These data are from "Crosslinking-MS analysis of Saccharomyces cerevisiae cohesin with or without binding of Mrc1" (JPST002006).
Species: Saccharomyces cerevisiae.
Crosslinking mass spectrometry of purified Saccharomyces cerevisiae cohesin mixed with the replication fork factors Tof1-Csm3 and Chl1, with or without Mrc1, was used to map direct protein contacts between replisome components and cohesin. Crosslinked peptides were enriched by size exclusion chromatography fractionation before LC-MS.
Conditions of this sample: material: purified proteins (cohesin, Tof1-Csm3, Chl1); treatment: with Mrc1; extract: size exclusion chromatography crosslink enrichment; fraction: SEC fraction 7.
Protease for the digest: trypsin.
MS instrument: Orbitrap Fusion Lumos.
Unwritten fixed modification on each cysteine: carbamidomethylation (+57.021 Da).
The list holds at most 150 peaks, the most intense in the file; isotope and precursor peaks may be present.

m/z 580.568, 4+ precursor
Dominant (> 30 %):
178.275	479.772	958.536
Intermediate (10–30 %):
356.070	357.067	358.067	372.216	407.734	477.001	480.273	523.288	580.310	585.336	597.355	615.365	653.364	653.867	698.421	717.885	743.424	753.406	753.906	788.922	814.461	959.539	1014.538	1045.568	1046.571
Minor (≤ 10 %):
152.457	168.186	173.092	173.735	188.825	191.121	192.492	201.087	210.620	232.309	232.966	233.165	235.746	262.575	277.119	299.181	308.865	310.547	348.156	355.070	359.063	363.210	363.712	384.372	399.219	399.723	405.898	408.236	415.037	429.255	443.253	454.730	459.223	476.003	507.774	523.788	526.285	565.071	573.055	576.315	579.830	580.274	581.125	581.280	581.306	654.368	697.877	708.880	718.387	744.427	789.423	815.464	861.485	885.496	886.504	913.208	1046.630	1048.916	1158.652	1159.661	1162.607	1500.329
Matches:
1. IRMLTQAAEFLSPYISTHLK (confidence 0.99)
Monoisotopic mass: 2318.2457 Da
Intensity explained: 61%
Cleavages seen: 11 of 19
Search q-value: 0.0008
Protein: Cohesin subunit SCC3 (IRR1, P40541)
Position in protein: 582-601
Protein's organism: Saccharomyces cerevisiae
Residues whose order the peaks leave open: I1-T5, S16-K20
Peak assignments:
ion	m/z
y5+	585.336
y6+ +I	698.421
y7+ +Y	861.485
y8+ +P	958.536
y8++	479.772
y9+ +S	1045.568
y9++	523.288
y10+ +L	1158.652
y11++ +F	653.364
y12++ +E	717.885
y13++ +A	753.406
y14++ +A	788.922
y14+++	526.285
b5+	615.365
b6+ +Q	743.424
b6++	372.216
b7+ +A	814.461
b7++	407.734
b8+ +A	885.496
b8++	443.253
b9+ +E	1014.538
b9++	507.774
y12-H2O++	708.880
b5-H2O+	597.355
b5-H2O++	299.181
b6-H2O++	363.210
b7-NH3++	399.219
prec-NH3++++	576.315
int AE-CO	173.092
int AE	201.087
int EF	277.119
int AEF	348.156
b6-H2O++ iso1	363.712
b7-NH3++ iso1	399.723
b7++ iso1	408.236
y8++ iso1	480.273
y9++ iso1	523.788
y11++ iso1	653.867
y11++ iso2	654.368
y12++ iso1	718.387
b6+ iso1	744.427
y13++ iso1	753.906
y14++ iso1	789.423
b7+ iso1	815.464
b8+ iso1	886.504
y8+ iso1	959.539
y9+ iso1	1046.571
y10+ iso1	1159.661